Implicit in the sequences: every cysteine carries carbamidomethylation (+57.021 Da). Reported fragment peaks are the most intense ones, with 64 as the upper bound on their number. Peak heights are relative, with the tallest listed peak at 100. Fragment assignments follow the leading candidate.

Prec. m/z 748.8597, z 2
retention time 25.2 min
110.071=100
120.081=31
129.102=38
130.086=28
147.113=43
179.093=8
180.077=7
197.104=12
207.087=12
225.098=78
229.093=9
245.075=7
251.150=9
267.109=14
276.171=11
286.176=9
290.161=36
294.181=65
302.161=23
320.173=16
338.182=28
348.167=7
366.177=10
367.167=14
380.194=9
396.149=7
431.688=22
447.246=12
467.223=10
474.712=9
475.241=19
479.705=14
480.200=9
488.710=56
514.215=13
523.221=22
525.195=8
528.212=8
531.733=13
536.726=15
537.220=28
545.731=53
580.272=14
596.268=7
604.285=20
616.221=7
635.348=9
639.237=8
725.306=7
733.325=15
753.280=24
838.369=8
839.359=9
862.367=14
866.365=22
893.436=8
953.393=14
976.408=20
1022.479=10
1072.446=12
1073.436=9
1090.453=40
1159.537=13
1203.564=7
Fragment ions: y1 147.113; y2 294.181; y5 635.348; y7 893.436; y8 1022.479; y9 1159.537; y9^2+ 580.272; b2 225.098; b3 338.182; b4 475.241; b5 604.285; b6 733.325; b6^2+ 367.167; b7 862.367; b7^2+ 431.688; b8 976.408; b8^2+ 488.710; b9 1090.453; b9^2+ 545.731; y1-H2O 129.102; y1-NH3 130.086; y2-H2O 276.171; b2-H2O 207.087; b3-H2O 320.173; b8-H2O^2+ 479.705; b8-NH3^2+ 480.200; b9-H2O 1072.446; b9-NH3 1073.436; b9-H2O^2+ 536.726; b9-NH3^2+ 537.220; a2 197.104; a4 447.246; internal NN 229.093; internal LH 251.150; internal HE 267.109; internal LHE 380.194; internal HEE 396.149; internal SLHE 467.223; internal HEEE 525.195; imm H 110.071; imm F 120.081
Top candidate: HSLHEEENNIFK (confidence 0.99)
PTMs: none | Molecular formula: C65H97N19O22 | Monoisotopic mass: 1495.7056 Da | Error: -0.5 ppm | Bonds covered: 10 of 11 | Precursor neutral mass: 1495.705 Da | Stretches of unproven order: H1-S2

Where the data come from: Sample details: run type: standard. Fragmentation = HCD. The sample consists of synthetic peptides.